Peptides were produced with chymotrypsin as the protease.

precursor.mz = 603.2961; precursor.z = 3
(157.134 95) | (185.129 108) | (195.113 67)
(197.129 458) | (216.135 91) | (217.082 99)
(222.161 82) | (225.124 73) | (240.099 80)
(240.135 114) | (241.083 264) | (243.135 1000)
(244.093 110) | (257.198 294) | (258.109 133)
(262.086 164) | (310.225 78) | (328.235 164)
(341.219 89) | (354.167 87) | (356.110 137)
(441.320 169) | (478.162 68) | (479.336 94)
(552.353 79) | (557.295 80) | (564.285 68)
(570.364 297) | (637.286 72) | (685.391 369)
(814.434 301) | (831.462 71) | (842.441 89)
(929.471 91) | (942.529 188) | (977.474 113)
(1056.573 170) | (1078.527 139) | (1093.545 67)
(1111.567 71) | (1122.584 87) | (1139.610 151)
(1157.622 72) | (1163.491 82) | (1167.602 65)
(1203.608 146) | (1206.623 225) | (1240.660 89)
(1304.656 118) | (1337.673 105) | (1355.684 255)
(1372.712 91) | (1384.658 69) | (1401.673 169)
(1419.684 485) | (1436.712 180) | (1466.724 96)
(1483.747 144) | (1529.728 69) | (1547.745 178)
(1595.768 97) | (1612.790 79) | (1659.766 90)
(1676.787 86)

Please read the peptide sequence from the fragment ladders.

The precursor at m/z 603.2961, charge 3+, has a neutral mass of 1806.866 Da.

In the b series, reading runs from the N-terminus and begins at a proton (1.007):
b2 257.198: +256.191 = maybe K + K
b3 328.235: +71.037 = A
b4 441.320: +113.085 = L/I
b5 570.364: +129.044 = E
b6 685.391: +115.027 = D
b7 814.434: +129.043 = E
b8 942.529: +128.095 = K
b9 1056.573: +114.044 = N
b10 1203.608: +147.035 = M(+15.99)
b11 1304.656: +101.048 = T
b12 1419.684: +115.028 = D
b13 1547.745: +128.061 = Q
b14 1676.787: +129.042 = E
Mass difference, last b ion to MH+ minus H2O: 113.08 = L/I

Sequence with mass gaps: (256.191 Da)ALEDEKNM[Oxidation]TDQEL. L is written for L/I.

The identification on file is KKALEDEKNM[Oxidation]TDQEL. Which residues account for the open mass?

- KK: calculated 256.190, observed 256.191
Calculated mass 1806.867 Da; observed 1806.866 Da.

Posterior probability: 99%
Peak labels:
m/z 157.134: internal AL-CO
m/z 185.129: internal AL
m/z 217.082: internal TD
m/z 240.099: internal QE-H2O
m/z 243.135: y2-H2O
m/z 244.093: internal DQ
m/z 257.198: b2
m/z 258.109: internal QE
m/z 262.086: internal NM[Oxidation]
m/z 310.225: b3-H2O
m/z 328.235: b3
m/z 441.320: b4
m/z 478.162: internal NM[Oxidation]TD
m/z 552.353: b5-H2O
m/z 570.364: b5
m/z 685.391: b6
m/z 814.434: b7
m/z 942.529: b8
m/z 1056.573: b9
m/z 1139.610: b10-CH4SO
m/z 1203.608: b10
m/z 1240.660: b11-CH4SO
m/z 1304.656: b11
m/z 1355.684: b12-CH4SO
m/z 1401.673: b12-H2O
m/z 1419.684: b12
m/z 1483.747: b13-CH4SO
m/z 1529.728: b13-H2O
m/z 1547.745: b13
m/z 1612.790: b14-CH4SO
m/z 1659.766: b14-NH3
m/z 1676.787: b14